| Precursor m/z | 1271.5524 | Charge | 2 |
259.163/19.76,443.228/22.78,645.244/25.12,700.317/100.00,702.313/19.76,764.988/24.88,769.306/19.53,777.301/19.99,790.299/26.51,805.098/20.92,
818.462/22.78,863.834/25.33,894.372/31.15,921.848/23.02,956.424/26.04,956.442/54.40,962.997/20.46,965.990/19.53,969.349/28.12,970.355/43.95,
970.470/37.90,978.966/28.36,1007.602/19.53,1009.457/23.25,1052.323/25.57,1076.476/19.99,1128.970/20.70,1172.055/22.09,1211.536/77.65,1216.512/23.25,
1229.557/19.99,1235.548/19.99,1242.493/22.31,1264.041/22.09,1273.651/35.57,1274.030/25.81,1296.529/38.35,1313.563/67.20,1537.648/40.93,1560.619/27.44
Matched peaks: 443.228 -> y5; 700.317 -> y7; 956.442 -> y10; 1229.557 -> y12; 1128.970 -> y21++; 1313.563 -> b11; 1296.529 -> b11-NH3
Suggested sequence: WVDGSSWNFAYW[+15.9949]AAGQPC[+57.0215]PGGGR
Chance of being right: 0.35
Observed mass: 2541.090 Da

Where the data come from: Biological source: Mus musculus. Recorded for this sample: material: spleen macrophages; health: beta-thalassemia; genotype: Hbbth3/+ (heterozygous beta1/beta2 globin deletion). For digestion, trypsin was used. Data acquired on timsTOF Pro 2.